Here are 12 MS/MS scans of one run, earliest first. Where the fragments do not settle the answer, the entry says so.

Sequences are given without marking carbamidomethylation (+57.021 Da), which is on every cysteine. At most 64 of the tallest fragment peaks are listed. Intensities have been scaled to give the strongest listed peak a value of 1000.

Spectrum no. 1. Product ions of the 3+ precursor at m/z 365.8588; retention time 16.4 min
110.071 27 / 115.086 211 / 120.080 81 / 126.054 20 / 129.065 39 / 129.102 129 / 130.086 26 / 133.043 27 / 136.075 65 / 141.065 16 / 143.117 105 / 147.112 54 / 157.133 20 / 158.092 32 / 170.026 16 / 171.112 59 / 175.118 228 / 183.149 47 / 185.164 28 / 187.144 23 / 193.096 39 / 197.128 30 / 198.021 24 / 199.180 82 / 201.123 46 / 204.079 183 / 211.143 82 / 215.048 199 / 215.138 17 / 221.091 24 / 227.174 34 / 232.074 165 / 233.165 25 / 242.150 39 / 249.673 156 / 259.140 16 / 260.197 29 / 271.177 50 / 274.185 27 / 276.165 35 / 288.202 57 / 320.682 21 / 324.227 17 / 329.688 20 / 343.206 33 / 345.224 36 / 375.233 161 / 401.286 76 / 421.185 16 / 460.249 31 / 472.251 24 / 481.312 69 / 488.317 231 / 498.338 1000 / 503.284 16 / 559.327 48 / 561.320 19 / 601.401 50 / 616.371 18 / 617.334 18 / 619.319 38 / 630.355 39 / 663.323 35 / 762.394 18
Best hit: IGYVNKMDR (fairly confident)
Modifications: none
Elemental formula: C47H78N14O14S
Matched intensity: 12%
Ion assignments:
- 136.08: imm. Y
- 143.12: a2
- 158.09: y1-NH3
- 171.11: b2
- 175.12: y1
- 421.19: y3
- 663.32: y5
- 762.39: y6

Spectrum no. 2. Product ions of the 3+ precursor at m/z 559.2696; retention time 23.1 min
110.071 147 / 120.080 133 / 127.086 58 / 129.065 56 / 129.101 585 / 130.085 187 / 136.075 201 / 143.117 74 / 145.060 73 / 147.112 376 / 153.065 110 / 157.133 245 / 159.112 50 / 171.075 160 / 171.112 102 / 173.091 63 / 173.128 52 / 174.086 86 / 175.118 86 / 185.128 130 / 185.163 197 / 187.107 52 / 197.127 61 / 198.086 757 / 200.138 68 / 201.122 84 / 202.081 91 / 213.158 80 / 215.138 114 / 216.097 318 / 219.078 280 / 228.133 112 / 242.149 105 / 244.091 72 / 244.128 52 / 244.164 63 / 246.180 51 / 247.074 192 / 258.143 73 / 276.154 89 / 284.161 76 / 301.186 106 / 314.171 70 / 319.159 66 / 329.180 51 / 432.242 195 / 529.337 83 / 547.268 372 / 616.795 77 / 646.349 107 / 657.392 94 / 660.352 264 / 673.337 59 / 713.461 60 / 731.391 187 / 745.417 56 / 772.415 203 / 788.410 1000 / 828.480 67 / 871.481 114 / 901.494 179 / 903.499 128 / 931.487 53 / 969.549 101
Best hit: NSELNSDDIKEFHK (fairly confident)
Modifications: none
Elemental formula: C71H110N20O27
Matched intensity: 18%
Ion assignments:
- 110.07: imm. H
- 120.08: imm. F
- 129.10: y1-H2O
- 130.09: y1-NH3
- 147.11: y1
- 174.09: a2
- 202.08: b2
- 616.80: y10++
- 673.34: y11++

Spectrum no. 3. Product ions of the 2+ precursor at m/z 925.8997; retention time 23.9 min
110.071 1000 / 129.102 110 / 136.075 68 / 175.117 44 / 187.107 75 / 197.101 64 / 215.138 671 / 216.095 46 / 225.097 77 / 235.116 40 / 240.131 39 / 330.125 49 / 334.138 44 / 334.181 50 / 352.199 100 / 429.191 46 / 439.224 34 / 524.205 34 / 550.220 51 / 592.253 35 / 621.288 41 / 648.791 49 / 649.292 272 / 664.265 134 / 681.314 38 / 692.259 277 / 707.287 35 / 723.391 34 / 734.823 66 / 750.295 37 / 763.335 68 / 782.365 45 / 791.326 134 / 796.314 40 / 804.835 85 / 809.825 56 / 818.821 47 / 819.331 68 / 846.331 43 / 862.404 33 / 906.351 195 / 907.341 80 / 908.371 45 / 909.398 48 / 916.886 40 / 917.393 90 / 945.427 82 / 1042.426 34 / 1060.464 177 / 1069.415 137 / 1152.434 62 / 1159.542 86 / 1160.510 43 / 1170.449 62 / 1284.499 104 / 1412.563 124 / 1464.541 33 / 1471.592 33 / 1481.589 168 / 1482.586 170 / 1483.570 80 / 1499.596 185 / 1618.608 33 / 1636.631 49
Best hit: [-17.0265]-QGVDGDHVDYTNQSHPV (confident)
Modifications: cyclisation to pyroglutamate on the N-terminus
Elemental formula: C78H111N23O30
Matched intensity: 76%
Ion assignments:
- 110.07: imm. H
- 136.08: imm. Y
- 197.10: int(SH-CO)
- 215.14: y2
- 216.10: int(TN)
- 225.10: int(SH)
- 235.12: int(HP)
- 240.13: a3
- 352.20: y3
- 439.22: y4
- 648.79: y11++
- 664.27: a7
- 681.31: y6
- 692.26: b7
- 734.82: y13++
- 750.30: b14++
- 763.34: a8
- 782.37: y7
- 791.33: b8
- 809.83: b15-H2O++
- 818.82: b15++
- 906.35: b9
- 916.89: precursor-H2O++
- 917.39: precursor-NH3++
- 945.43: y8
- 1060.46: y9
- 1069.42: b10
- 1152.43: b11-H2O
- 1159.54: y10
- 1170.45: b11
- 1284.50: b12
- 1412.56: b13
- 1471.59: a14
- 1481.59: b14-H2O
- 1482.59: b14-NH3
- 1499.60: b14
- 1618.61: b15-H2O
- 1636.63: b15

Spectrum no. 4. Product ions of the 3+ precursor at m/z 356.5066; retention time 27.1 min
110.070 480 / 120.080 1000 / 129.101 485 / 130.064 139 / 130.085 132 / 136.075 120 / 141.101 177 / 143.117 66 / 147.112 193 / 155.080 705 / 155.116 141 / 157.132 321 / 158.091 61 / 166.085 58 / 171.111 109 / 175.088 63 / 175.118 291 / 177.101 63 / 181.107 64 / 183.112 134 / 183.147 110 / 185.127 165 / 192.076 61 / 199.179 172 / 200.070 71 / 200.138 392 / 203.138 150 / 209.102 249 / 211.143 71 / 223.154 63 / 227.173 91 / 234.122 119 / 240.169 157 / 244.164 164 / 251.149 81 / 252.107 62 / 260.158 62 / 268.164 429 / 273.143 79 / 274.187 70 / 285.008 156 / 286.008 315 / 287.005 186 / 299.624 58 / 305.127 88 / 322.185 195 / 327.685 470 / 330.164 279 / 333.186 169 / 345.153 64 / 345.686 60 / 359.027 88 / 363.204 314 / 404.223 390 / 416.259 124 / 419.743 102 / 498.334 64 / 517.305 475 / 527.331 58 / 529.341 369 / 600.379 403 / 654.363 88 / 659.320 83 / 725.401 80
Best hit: NFFGGHNFK (fairly confident)
Modifications: none
Elemental formula: C51H66N14O12
Matched intensity: 23%
Ion assignments:
- 110.07: imm. H
- 120.08: imm. F
- 129.10: y1-H2O
- 130.09: y1-NH3
- 147.11: y1
- 234.12: a2
- 273.14: y4++
- 330.16: y6++
- 659.32: y6

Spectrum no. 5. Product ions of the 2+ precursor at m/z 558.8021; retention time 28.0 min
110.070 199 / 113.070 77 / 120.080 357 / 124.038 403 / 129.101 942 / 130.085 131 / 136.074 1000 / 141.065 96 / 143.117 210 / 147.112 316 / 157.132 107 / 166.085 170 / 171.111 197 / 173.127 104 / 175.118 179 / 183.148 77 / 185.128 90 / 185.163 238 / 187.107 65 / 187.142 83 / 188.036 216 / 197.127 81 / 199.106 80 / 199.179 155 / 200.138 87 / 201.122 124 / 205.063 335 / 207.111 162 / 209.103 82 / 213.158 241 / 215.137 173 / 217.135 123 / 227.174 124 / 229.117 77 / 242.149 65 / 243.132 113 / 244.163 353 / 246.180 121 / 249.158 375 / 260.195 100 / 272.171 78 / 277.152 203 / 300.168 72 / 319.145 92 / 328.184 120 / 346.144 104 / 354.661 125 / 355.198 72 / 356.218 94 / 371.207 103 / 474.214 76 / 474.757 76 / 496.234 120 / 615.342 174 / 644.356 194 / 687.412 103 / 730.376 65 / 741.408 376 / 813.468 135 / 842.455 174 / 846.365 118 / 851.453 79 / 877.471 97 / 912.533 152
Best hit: GM[+15.9949]VDIVIEPK (fairly confident)
Modifications: oxidation on M2
Elemental formula: C49H85N11O16S
Matched intensity: 23%
Ion assignments:
- 129.10: y1-H2O
- 130.09: y1-NH3
- 141.07: b2-CH4SO
- 147.11: y1
- 205.06: b2
- 244.16: y2
- 355.20: y3-H2O
- 813.47: y7
- 912.53: y8

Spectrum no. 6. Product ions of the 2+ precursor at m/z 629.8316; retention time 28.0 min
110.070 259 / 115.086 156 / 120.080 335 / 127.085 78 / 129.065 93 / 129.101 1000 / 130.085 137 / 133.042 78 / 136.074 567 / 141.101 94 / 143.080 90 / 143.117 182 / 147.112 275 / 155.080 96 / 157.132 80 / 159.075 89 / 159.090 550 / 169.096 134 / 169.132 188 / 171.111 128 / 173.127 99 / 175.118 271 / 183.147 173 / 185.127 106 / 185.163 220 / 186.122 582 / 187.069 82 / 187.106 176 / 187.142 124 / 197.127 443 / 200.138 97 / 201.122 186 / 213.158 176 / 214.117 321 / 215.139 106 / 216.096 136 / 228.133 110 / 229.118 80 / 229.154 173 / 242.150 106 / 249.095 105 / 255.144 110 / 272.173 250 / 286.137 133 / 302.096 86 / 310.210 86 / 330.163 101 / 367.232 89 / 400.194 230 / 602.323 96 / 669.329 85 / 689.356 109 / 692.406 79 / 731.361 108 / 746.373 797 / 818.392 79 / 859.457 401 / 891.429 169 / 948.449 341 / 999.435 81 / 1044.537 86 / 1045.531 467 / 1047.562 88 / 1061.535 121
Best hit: NVWIGSATGTPR (leaning); or NVWLGSATGTPR (doubtful)
Ion assignments, assuming the first:
- 159.09: imm. W
- 175.12: y1
- 186.12: a2
- 214.12: b2
- 216.10: int(GSA)
- 255.14: y2-NH3
- 272.17: y2
- 400.19: b3
- 602.32: y6
- 689.36: y7
- 746.37: y8
- 859.46: y9
- 1045.53: y10

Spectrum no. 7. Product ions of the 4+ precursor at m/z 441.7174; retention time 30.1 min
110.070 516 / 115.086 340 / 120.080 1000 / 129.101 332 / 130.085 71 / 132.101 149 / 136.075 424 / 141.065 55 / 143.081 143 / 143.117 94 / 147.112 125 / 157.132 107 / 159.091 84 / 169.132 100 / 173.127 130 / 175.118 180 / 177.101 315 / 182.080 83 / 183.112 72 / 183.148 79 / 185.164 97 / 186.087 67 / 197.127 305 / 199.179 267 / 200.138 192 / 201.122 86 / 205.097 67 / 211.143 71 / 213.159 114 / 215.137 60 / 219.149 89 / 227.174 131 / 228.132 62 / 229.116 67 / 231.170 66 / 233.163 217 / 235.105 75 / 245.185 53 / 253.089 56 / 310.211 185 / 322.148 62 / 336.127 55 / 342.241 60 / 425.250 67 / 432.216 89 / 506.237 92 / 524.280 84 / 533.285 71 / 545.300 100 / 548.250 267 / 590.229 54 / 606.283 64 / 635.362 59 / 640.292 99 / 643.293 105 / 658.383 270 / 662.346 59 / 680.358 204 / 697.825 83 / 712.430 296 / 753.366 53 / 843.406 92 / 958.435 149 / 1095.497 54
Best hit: AANLDAIHDTVHEMAR (confident)
Modifications: none
Elemental formula: C73H118N24O25S
Matched intensity: 22%
Ion assignments:
- 110.07: imm. H
- 115.09: a2
- 143.08: b2
- 175.12: y1
- 322.15: y5++
- 506.24: y4
- 548.25: y9++
- 643.29: y5
- 697.83: y12++
- 843.41: y7
- 958.44: y8
- 1095.50: y9

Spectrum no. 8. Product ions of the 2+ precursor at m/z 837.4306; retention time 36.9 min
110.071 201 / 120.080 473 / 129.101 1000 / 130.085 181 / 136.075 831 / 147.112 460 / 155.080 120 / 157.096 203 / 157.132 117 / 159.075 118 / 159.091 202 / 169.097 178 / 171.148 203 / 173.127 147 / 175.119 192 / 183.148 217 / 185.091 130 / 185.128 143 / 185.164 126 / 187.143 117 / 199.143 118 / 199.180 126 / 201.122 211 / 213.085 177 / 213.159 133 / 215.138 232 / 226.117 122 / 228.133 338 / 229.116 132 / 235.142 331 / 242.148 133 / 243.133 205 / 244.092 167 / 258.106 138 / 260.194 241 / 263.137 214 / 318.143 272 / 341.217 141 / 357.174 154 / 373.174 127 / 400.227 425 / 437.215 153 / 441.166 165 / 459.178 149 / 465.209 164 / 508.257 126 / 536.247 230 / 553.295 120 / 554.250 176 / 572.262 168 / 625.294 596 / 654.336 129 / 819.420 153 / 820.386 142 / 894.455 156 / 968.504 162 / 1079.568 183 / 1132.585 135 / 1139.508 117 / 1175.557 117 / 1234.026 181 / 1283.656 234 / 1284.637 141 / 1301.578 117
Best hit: VYQGFGKGDYDALLK (confident)
Modifications: none
Elemental formula: C78H116N18O23
Matched intensity: 34%
Ion assignments:
- 120.08: imm. F
- 129.10: y1-H2O
- 130.09: y1-NH3
- 136.08: imm. Y
- 147.11: y1
- 235.14: a2
- 260.19: y2
- 263.14: b2
- 820.39: b8-NH3
- 894.46: y8
- 1079.57: y10
- 1283.66: y12
- 1301.58: b12

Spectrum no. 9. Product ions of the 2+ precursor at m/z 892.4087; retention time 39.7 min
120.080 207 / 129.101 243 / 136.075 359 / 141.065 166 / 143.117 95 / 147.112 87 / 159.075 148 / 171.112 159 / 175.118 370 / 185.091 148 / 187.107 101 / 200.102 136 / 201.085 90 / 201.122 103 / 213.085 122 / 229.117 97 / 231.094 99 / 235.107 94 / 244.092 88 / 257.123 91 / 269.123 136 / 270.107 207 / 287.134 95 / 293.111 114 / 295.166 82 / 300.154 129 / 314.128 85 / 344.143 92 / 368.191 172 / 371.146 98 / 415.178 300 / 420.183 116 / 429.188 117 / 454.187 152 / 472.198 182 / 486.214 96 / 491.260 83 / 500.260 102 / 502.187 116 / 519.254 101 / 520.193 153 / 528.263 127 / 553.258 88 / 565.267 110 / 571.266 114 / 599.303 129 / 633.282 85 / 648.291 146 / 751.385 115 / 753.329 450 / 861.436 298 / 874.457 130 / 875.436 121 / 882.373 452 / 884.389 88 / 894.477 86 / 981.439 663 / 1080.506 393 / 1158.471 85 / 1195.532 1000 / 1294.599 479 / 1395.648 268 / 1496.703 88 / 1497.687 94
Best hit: GTETTVDVVEGMQFDR (confident)
Modifications: none
Elemental formula: C74H118N20O29S
Matched intensity: 51%
Ion assignments:
- 120.08: imm. F
- 141.07: b2-H2O
- 159.08: b2
- 175.12: y1
- 201.12: int(TV)
- 213.09: int(TE-H2O)
- 229.12: int(VE)
- 231.09: int(TE)
- 270.11: b3-H2O
- 420.18: y3-NH3
- 472.20: b5-H2O
- 565.27: y4
- 571.27: b6-H2O
- 753.33: y6
- 882.37: y7
- 981.44: y8
- 1080.51: y9
- 1195.53: y10
- 1294.60: y11
- 1395.65: y12
- 1496.70: y13

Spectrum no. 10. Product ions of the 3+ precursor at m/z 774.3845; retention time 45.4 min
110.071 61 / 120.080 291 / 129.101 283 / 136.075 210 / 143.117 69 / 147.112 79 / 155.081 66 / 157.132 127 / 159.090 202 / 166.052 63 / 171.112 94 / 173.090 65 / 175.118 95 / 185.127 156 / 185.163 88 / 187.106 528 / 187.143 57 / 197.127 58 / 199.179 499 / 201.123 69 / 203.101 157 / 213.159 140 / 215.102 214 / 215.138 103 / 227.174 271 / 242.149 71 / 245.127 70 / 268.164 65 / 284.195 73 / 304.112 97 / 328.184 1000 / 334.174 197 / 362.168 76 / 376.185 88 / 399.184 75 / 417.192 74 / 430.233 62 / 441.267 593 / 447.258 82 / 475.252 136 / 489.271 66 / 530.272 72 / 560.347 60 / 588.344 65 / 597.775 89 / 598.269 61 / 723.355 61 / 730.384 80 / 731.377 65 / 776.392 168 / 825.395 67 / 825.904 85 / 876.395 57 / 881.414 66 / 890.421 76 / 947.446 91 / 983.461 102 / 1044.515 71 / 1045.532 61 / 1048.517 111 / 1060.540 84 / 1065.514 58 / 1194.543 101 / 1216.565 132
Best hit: LATAWEGFTKGDWQNEVNVR (fairly confident)
Modifications: none
Elemental formula: C104H153N29O32
Matched intensity: 16%
Ion assignments:
- 120.08: imm. F
- 157.13: a2
- 159.09: imm. W
- 175.12: y1
- 185.13: b2
- 268.16: b3-H2O
- 723.36: y12++
- 730.38: y6
- 825.40: y14++
- 881.41: y15-NH3++
- 1044.52: y8
- 1216.57: y10

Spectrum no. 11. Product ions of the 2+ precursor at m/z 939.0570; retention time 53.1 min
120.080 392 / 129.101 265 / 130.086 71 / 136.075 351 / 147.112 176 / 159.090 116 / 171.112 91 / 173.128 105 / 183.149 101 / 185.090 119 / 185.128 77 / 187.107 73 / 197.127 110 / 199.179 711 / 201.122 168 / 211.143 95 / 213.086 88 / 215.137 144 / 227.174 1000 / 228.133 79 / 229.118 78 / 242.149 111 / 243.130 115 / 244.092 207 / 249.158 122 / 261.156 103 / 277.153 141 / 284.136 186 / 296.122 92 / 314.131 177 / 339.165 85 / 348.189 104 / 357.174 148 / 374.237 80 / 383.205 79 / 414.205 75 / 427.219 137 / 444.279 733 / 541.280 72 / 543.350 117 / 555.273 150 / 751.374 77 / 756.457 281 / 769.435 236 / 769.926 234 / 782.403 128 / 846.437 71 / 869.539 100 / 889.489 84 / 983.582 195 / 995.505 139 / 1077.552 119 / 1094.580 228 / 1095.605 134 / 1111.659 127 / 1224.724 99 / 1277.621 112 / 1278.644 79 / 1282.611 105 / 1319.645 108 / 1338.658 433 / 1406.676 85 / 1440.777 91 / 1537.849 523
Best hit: IIIPSELQNLGGVVPSIK (confident)
Modifications: none
Elemental formula: C86H149N21O25
Matched intensity: 46%
Ion assignments:
- 129.10: y1-H2O
- 130.09: y1-NH3
- 147.11: y1
- 199.18: a2
- 227.17: b2
- 228.13: int(LGG)
- 296.12: int(PSE-H2O)
- 314.13: int(PSE)
- 427.22: int(IPSE)
- 444.28: y4
- 543.35: y5
- 555.27: int(PSELQ)
- 756.46: y8
- 769.44: y15++
- 869.54: y9
- 983.58: y10
- 1224.72: y12
- 1537.85: y15
Looks chimeric with: ENLLECEVLDSSILGGK, charge 2, m/z 938.47; its peaks: b2 244.09, y3 261.16, b3 357.17, y4 374.24, y9 889.49, y13 1406.68

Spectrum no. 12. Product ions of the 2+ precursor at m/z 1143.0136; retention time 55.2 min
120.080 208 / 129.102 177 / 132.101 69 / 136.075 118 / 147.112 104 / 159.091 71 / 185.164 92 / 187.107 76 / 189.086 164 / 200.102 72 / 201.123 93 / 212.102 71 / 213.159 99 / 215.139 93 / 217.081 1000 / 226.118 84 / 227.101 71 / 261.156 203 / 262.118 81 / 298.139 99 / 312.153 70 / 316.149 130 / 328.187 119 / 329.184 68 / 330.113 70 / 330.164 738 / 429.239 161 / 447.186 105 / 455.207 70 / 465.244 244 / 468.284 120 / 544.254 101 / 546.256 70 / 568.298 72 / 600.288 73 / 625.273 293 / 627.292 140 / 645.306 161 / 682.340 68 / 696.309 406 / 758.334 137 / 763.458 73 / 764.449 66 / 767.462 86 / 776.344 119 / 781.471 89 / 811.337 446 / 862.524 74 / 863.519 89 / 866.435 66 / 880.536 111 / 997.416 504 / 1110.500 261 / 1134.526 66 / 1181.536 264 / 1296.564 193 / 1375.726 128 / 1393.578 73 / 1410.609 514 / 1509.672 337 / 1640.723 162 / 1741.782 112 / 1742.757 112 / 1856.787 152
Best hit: SEIVDTMVNDALWDACGFNK (tentative); or SELVDTMVNDALWDACGFNK (tentative)
Ion assignments, assuming the first:
- 120.08: imm. F
- 129.10: y1-H2O
- 147.11: y1
- 159.09: imm. W
- 185.16: int(IV-CO)
- 189.09: a2
- 213.16: int(IV)
- 217.08: b2
- 261.16: y2
- 262.12: int(FN)
- 298.14: int(VDT-H2O)
- 312.15: b3-H2O
- 316.15: int(VDT)
- 328.19: int(IVD)
- 330.16: b3
- 447.19: int(VDTM)
- 465.24: y4
- 544.25: b5
- 625.27: y5
- 627.29: b6-H2O
- 645.31: b6
- 696.31: y6
- 758.33: b7-H2O
- 776.34: b7
- 811.34: y7
- 997.42: y8
- 1110.50: y9
- 1181.54: y10
- 1296.56: y11
- 1393.58: y12-NH3
- 1410.61: y12
- 1509.67: y13
- 1640.72: y14
- 1856.79: y16

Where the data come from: The study tests how 312 therapeutic compounds affect the metaproteomes of six ex vivo cultured human gut microbiota, looking at functional redundancy and antimicrobial resistance proteins. This deposit holds two label-free runs from the drug-screen plates. Sample details: organism: human gut metagenome; material: feces (ex vivo cultured gut microbiota). Proteins were subjected to digestion with trypsin. The instrument was Orbitrap Exploris 480, and the fragmentation method was HCD.